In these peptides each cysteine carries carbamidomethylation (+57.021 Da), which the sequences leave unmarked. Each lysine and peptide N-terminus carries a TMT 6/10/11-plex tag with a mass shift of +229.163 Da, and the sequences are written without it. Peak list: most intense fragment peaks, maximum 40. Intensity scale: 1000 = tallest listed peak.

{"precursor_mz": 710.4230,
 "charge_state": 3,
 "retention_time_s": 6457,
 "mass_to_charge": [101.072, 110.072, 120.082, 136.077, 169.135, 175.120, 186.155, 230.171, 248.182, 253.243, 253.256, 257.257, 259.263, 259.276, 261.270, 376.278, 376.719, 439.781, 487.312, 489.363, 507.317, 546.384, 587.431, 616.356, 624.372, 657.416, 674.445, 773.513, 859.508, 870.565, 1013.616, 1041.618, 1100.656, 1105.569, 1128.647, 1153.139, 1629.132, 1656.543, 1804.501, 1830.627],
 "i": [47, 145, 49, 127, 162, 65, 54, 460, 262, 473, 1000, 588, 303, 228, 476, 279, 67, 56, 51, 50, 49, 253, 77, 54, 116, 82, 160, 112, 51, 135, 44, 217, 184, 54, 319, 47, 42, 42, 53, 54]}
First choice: KQYYSMPVQGIK (99%)
PTMs: only the fixed ones | Chemical formula: C90[13C]12H164N19[15N]3O24S | Error: +7.0 ppm | Matched intensity: 36% | Species: Mytilus galloprovincialis | Observed mass: 2128.247 Da | Order taken from the database: Q2-Y3
Peak labels:
* 376.278 = y1
* 489.363 = y2
* 546.384 = y3
* 674.445 = y4
* 773.513 = y5
* 870.565 = y6
* 587.431 = b1
* 439.781 = b3++
* 1041.618 = b4
* 1128.647 = b5
* 657.416 = y4-NH3
* 1100.656 = a5
* 101.072 = immonium Q
* 136.077 = immonium Y
* 230.171 = whole tag

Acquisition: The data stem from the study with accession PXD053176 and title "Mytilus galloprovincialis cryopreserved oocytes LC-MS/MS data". The sample under study is from Mytilus galloprovincialis. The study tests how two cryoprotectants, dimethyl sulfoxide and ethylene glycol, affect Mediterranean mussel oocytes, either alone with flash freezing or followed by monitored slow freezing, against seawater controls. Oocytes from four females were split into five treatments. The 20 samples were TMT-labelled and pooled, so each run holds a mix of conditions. Sample details: material: oocytes; multiplexed conditions: seawater control, DMSO 1.5 M, ethylene glycol 1.5 M, each cryoprotectant with flash freezing or monitored slow freezing; fraction: 8. Protein digestion was performed with trypsin. Acquisition was done on LTQ Orbitrap Elite.